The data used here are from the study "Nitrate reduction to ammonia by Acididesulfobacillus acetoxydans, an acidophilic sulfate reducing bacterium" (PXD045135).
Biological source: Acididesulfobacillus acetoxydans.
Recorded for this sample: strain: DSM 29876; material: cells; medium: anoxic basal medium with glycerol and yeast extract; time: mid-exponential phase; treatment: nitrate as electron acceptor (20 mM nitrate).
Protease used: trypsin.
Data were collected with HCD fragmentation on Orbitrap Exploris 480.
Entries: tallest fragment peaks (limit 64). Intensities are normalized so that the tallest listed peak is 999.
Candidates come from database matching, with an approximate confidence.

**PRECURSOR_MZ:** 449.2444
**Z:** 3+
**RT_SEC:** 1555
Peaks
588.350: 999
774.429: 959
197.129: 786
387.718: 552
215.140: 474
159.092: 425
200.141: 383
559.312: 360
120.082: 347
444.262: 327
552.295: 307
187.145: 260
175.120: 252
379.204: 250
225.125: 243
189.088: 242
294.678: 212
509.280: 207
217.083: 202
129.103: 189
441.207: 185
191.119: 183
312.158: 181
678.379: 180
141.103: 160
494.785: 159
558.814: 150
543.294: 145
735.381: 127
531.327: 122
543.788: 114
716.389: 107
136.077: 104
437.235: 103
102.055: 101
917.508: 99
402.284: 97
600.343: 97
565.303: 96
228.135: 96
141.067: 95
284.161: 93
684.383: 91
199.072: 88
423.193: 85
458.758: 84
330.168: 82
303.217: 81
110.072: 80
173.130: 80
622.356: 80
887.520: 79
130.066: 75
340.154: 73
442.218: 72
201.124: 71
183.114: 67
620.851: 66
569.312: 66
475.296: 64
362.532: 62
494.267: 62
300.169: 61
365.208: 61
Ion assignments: a1 102.055; immonium W 159.092; y1 175.120; internal-DT-CO 189.088; internal-DT-H2O 199.072; a2 215.140; internal-DT 217.083; b2-H2O 225.125; y5²⁺ 294.678; internal-LW 300.169; y2 303.217; a3 330.168; b3-H2O 340.154; y6-NH3²⁺ 379.204; y6²⁺ 387.718; y3 402.284; y7²⁺ 444.262; y8²⁺ 494.785; y4 531.327; y9-H2O²⁺ 543.294; y9-NH3²⁺ 543.788; y9²⁺ 552.295; y5 588.350; y6 774.429; y7 887.520
Assignment: ELDTLWGEVKR (firm)
Modified residues: none
Elemental formula: C60H96N16O19
Monoisotopic mass: 1344.7038 Da
Precursor error: +5.6 ppm
Matched intensity: 54%
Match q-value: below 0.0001
Precursor neutral mass: 1344.711 Da
Order not shown by the fragments: E1-L2